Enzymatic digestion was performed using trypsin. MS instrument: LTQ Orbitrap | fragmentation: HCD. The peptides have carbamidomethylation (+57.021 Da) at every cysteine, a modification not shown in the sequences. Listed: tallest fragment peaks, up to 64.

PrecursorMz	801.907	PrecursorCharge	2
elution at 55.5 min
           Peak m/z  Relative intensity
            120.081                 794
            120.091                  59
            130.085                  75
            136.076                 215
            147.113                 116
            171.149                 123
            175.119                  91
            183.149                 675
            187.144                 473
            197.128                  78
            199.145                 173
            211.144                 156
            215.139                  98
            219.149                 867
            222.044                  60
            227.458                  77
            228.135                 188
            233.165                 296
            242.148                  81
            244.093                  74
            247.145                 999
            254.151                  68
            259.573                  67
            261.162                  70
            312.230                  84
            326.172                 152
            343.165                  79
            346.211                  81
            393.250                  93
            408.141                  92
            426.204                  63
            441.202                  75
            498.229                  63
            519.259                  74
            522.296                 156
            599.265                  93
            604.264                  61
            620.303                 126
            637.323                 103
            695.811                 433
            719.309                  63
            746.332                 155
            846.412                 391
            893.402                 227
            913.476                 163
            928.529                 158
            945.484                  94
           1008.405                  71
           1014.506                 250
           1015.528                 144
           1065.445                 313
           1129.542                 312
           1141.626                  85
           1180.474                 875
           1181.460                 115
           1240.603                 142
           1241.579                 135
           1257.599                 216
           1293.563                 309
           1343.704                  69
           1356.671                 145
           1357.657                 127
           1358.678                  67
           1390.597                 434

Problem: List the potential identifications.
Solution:
- VFVQDTIYDEFVK, probability 99%

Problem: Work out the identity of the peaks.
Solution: b2 (247.145), a2 (219.149), imm F (120.081), y9 (1129.542), y8 (1014.506), y10 (1257.599), imm Y (136.076), y7 (913.476), y4 (522.296), y11 (1356.671), b11 (1357.657), y5-NH3 (620.303), y1 (147.113), y5 (637.323), y3 (393.250), int(YDE) (408.141), b3 (346.211), y1-NH3 (130.085)
Apparently also in the isolation window: TIPIDGDFFCYTR [z=2] - y1 (175.119), b2 (215.139), y4 (599.265), y5 (746.332), y6 (893.402), y8 (1065.445), y9 (1180.474), y10 (1293.563)